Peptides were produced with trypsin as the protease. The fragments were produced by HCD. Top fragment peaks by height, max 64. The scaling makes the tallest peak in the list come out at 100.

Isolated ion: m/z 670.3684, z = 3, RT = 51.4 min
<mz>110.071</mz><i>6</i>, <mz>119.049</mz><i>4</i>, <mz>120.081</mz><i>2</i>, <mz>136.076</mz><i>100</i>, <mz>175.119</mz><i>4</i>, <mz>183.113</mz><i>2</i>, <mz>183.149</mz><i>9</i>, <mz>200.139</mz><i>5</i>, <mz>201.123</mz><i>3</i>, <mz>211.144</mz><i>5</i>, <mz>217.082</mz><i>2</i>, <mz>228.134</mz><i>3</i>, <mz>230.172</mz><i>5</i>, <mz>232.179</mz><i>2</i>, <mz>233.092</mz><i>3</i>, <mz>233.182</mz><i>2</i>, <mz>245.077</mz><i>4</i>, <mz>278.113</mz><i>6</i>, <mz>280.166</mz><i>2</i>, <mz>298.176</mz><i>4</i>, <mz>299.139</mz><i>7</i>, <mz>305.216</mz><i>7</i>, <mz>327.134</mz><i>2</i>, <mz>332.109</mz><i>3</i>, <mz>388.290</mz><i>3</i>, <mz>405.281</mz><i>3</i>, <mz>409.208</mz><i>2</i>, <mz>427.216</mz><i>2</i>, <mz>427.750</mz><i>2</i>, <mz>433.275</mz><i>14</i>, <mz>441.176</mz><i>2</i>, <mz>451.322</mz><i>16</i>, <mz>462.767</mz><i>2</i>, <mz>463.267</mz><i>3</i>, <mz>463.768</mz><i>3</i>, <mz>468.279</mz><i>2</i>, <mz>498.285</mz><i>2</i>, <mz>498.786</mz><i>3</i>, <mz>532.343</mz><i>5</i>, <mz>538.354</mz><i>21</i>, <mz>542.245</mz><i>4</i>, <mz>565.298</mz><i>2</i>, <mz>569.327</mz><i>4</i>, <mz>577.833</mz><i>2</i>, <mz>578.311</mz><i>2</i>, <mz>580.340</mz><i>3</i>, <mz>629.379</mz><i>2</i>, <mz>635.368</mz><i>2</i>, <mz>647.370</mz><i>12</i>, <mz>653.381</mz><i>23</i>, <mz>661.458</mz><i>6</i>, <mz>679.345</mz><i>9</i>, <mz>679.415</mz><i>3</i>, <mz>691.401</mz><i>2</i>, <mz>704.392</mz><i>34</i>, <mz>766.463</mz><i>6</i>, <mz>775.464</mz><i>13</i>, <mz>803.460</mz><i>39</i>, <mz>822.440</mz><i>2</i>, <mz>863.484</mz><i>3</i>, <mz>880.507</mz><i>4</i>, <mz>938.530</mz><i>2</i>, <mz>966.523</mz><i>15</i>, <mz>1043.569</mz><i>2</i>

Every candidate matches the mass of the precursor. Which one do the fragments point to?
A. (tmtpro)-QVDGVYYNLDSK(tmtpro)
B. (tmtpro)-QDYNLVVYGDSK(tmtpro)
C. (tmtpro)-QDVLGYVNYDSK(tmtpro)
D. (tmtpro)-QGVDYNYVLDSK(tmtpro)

A

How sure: confident, 99%
Fragment assignments: imm. Y 136.08 | internal NL-CO 200.14 | internal NL 228.13 | internal YN 278.11 | internal YY-CO 299.14 | whole tag 305.22 | internal YY 327.13 | a_1 405.28 | b_1 433.28 | internal YYN 441.18 | y_1 451.32 | b_2 532.34 | y_2 538.35 | y_3-H2O 635.37 | b_3 647.37 | y_3 653.38 | b_4 704.39 | y_4 766.46 | a_5 775.46 | b_5 803.46 | y_5-NH3 863.48 | y_5 880.51 | a_6 938.53 | b_6 966.52 | y_6 1043.57